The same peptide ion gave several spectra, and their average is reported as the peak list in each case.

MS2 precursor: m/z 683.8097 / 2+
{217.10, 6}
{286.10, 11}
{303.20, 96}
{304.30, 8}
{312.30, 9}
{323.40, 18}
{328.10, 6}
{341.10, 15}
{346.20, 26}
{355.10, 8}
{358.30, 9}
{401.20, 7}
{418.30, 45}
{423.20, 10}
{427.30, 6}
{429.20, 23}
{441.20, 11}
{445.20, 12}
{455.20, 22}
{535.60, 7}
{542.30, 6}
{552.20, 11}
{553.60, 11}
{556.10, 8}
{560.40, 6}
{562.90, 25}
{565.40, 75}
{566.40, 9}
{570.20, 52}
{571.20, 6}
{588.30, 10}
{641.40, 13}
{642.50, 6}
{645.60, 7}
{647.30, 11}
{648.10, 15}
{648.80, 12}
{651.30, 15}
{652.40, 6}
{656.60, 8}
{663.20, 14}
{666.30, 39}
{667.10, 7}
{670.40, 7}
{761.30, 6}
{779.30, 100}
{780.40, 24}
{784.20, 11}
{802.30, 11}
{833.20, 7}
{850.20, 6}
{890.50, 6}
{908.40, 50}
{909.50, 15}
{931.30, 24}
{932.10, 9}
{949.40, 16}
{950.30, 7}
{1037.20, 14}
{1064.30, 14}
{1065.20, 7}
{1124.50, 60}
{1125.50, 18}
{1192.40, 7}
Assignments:
mz,ion
303.20,y2+ +QR
418.30,y3+ +D
565.40,y4+ +F
779.30,y6+ +VD
908.40,y7+ +E
1037.20,y8+ +E
1124.50,y9+ +S
562.90,y9++
588.30,b5+
802.30,b7+ +VD
949.40,b8+ +F
1064.30,b9+ +D
1192.40,b10+ +Q
286.10,y2-NH3+
401.20,y3-NH3+
663.20,y5-NH3+
761.30,y6-H2O+
890.50,y7-H2O+
312.30,b3-H2O+
441.20,b4-H2O+
570.20,b5-H2O+
784.20,b7-H2O+
931.30,b8-H2O+
566.40,y4+ M+1
571.20,b5-H2O+ M+1
780.40,y6+ M+1
909.50,y7+ M+1
950.30,b8+ M+1
1065.20,b9+ M+1
1125.50,y9+ M+1
Best candidate: EISEEVDFDQR
ID confidence: firm, 99%
PTMs: none
Formula: C57H87N15O24
Matched intensity: 66%
Cleavages seen: 8 of 10
Organism: Schizosaccharomyces pombe

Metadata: Organism of origin: Schizosaccharomyces pombe. Tandem mass spectra were obtained by CID. Fragments were measured at unit resolution, so match them within 0.5 m/z.